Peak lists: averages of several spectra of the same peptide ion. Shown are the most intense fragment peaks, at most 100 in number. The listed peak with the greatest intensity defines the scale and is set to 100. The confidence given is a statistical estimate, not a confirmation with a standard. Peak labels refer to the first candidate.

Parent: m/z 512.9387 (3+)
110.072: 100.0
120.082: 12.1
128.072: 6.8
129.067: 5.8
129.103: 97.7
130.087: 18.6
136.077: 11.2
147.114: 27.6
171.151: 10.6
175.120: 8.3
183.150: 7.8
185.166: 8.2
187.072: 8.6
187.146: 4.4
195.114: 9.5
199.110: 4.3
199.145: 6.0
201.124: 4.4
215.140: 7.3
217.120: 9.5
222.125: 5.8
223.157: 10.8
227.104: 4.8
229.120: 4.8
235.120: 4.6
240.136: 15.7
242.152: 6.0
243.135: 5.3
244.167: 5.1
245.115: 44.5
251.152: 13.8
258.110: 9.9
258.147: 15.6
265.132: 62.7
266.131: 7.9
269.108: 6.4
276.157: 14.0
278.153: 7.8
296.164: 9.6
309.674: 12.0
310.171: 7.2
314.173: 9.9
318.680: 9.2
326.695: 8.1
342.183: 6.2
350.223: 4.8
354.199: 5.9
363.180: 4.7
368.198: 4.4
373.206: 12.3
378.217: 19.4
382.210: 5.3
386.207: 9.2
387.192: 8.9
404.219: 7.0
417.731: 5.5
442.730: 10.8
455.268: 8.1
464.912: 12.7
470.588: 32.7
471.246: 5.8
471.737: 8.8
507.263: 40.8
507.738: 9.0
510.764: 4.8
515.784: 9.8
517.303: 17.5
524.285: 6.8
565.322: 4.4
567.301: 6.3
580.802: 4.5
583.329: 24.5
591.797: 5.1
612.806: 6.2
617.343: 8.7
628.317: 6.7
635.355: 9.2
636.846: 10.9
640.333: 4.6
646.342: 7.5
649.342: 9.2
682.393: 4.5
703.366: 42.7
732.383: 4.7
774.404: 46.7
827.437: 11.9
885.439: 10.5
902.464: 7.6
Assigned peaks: y1 147.114, y2 276.157, y3 404.219, y4 517.303, y5 646.342, y6 703.366, y7 774.404, y8 902.464, y9 2+ 515.784, y11 2+ 636.846, y12 3+ 470.588, b1 128.072, b2 265.132, b3 378.217, b4 507.263, b5 635.355, b6 2+ 382.210, b7 2+ 417.731, b9 2+ 510.764, b10 2+ 567.301, y1-H2O 129.103, y1-NH3 130.087, y2-H2O 258.147, y3-H2O 386.207, y3-NH3 387.192, y8-NH3 885.439, y8-H2O 2+ 442.730, b5-H2O 617.343, b6-H2O 2+ 373.206, a3 350.223, int. AG 129.067, int. GE 187.072, int. IE-CO 215.140, int. HI-CO 223.157, int. LQ 242.152, int. IE 243.135, int. HI 251.152, int. QE 258.110, imm. H 110.072, b2 iso1 266.131
Candidate: [Propionyl]-AHIEKQAGELQEK 99%
Modified residues: propionylation on the N-terminus | Elemental formula: C66H109N19O23 | Calculated mass: 1535.7944 Da | Share of listed intensity explained: 65% | Cleavages seen: 12 of 12

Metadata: Species: Escherichia coli. Fragmentation: HCD.